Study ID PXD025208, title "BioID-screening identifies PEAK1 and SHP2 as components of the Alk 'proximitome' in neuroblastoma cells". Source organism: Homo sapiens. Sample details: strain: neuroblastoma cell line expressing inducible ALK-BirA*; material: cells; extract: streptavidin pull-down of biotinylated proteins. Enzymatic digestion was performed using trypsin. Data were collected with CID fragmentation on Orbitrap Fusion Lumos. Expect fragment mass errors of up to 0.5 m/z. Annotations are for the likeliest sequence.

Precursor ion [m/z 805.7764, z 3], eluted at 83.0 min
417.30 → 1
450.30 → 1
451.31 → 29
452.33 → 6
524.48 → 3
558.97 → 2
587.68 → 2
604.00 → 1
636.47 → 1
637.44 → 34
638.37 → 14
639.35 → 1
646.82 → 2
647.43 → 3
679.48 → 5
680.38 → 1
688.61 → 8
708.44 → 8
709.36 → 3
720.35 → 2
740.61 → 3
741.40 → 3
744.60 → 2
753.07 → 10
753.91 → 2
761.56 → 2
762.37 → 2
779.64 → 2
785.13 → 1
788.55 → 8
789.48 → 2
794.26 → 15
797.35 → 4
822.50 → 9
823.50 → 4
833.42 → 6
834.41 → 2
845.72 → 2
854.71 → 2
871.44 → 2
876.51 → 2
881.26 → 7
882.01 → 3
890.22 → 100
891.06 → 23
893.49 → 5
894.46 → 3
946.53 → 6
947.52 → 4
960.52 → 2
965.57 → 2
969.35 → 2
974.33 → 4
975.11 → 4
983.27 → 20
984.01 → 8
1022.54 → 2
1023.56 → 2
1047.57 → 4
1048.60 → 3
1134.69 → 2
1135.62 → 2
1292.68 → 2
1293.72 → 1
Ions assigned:
ion	m/z
y1	451.31
y2	637.44
y3	708.44
y4	822.50
y5	893.49
y6	1022.54
b4	833.42
b5	946.53
b6	1047.57
b9	1292.68
b9²⁺	646.82
b12²⁺	797.35
b14²⁺	890.22
b15²⁺	983.27
b10-H2O²⁺	688.61
b11-H2O²⁺	753.07
b12-H2O²⁺	788.55
y1+i	452.33
y2+i	638.37
y3+i	709.36
y4+i	823.50
b4+i	834.41
y5+i	894.46
b5+i	947.52
y6+i	1023.56
b6+i	1048.60
b9+i	1293.72
Sequence: [+304.2071]-TQWLLTSGTTEANAWK[+304.2071]
Reliability: very strong, 99%
Theoretical neutral mass: 2414.3091 Da
Intensity explained: 71%
Measured neutral mass: 2414.307 Da
Specificity: one end was not made by the enzyme
Residues the ladder does not order: T1-L4, S7-T9